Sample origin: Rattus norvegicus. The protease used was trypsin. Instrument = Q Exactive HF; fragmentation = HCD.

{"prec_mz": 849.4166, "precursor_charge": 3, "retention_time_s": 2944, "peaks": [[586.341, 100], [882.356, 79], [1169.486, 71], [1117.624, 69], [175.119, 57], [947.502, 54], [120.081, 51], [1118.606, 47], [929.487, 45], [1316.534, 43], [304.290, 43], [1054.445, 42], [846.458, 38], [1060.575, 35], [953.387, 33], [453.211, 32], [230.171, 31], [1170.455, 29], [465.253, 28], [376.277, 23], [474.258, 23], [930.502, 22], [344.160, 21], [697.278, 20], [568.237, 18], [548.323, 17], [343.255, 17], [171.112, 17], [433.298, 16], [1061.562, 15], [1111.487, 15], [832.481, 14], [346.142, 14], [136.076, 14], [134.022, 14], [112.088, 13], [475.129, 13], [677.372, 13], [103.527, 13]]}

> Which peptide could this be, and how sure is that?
{"(tmt)-IGGEPYTLGLFDTAGQEDYDR": 0.99}

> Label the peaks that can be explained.
imm. R-NH3 (112.088), imm. F (120.081), imm. Y (136.076), internal-LG (171.112), y1 (175.119), intact tag (230.171), b1 (343.255), y3 (453.211), y4 (568.237), b4 (586.341), y5 (697.278), b6 (846.458), y7 (882.356), b7-H2O (929.487), b7 (947.502), y8 (953.387), y9 (1054.445), b8 (1060.575), b9 (1117.624), y10 (1169.486), y11 (1316.534)

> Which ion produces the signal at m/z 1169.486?
At m/z 1169.486: y10, corresponding to the last 10 residues (DTAGQEDYDR), charge 1+.